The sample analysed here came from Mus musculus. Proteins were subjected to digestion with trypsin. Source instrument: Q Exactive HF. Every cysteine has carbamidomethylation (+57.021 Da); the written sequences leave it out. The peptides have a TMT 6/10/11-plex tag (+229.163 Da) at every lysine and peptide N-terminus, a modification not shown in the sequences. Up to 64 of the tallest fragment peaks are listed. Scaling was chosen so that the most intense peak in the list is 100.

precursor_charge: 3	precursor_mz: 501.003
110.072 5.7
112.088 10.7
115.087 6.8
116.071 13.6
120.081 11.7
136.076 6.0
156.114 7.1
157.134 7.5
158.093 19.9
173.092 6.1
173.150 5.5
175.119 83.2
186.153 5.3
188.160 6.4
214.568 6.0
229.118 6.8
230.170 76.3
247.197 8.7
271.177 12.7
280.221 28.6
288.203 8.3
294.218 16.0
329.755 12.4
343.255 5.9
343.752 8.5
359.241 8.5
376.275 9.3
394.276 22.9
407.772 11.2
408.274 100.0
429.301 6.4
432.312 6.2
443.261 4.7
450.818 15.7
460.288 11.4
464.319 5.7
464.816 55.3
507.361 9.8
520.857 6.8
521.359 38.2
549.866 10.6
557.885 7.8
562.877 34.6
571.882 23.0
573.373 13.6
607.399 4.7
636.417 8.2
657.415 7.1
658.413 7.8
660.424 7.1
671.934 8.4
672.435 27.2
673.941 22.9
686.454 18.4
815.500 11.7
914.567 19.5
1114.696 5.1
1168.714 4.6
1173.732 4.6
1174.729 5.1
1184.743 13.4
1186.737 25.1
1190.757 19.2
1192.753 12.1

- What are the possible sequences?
  KVEILTALR
Match confidence: firm

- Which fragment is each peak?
  y1 at 175.119 | y2 at 288.203 | y3 at 359.241 | y4 at 460.288 | y5 at 573.373 | y6 at 686.454 | y7 at 815.500 | y8 at 914.567 | b1^2 at 294.218 | b2^2 at 343.752 | b3^2 at 408.274 | b4^2 at 464.816 | b5^2 at 521.359 | b6^2 at 571.882 | b7^2 at 607.399 | y1-NH3 at 158.093 | y2-NH3 at 271.177 | y4-NH3 at 443.261 | b6-H2O^2 at 562.877 | TA internal at 173.092 | VE internal at 229.118 | immonium R-NH3 at 112.088 | tag ion at 230.170